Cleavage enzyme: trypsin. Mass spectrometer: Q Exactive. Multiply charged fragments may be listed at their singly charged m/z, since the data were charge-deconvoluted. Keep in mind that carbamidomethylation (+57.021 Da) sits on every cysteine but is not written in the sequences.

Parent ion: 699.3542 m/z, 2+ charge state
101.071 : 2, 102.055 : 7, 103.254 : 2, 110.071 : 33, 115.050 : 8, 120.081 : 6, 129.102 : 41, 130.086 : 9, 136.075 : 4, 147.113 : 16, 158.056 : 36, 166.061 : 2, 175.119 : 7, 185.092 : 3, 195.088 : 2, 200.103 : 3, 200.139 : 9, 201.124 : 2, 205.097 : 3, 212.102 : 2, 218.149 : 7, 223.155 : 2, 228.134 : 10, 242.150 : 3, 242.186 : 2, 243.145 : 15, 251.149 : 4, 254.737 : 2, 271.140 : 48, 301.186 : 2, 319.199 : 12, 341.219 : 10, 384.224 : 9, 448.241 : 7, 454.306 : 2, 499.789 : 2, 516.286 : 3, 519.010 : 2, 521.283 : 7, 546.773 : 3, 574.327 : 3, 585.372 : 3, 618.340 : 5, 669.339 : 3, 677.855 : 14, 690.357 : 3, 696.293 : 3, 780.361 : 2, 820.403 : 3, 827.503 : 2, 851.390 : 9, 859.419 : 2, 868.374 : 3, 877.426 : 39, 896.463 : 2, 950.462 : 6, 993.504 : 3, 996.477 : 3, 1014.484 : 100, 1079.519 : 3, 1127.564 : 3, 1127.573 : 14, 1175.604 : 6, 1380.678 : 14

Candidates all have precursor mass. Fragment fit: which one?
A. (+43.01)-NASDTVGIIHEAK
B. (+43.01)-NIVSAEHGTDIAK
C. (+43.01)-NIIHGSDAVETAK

(+43.01)-NIIHGSDAVETAK, candidate C.

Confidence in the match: 90%
Identified fragments:
| m/z | ion |
|---|---|
| 1014.484 | y10 |
| 271.140 | b2 |
| 129.102 | y1-H2O |
| 877.426 | y9 |
| 158.056 | b1 |
| 110.071 | Imm-H |
| 147.113 | y1 |
| 243.145 | a2 |
| 1127.573 | y11 |
| 319.199 | y3 |
| 200.139 | y2-H2O |
| 130.086 | y1-NH3 |
| 851.390 | b8 |
| 384.224 | b3 |
| 521.283 | b4 |
| 218.149 | y2 |
| 102.055 | Imm-E |
| 448.241 | y4 |
| 950.462 | b9 |
| 618.340 | y6 |
| 251.149 | internal IH |
| 820.403 | y8 |
| 1079.519 | b10 |
| 996.477 | y10-H2O |
| 690.357 | precursor-H2O++ |
| 301.186 | y3-H2O |
| 859.419 | y9-H2O |
| 201.124 | y2-NH3 |
| 780.361 | b7 |
| 223.155 | internal IH-CO |
| 195.088 | internal HG |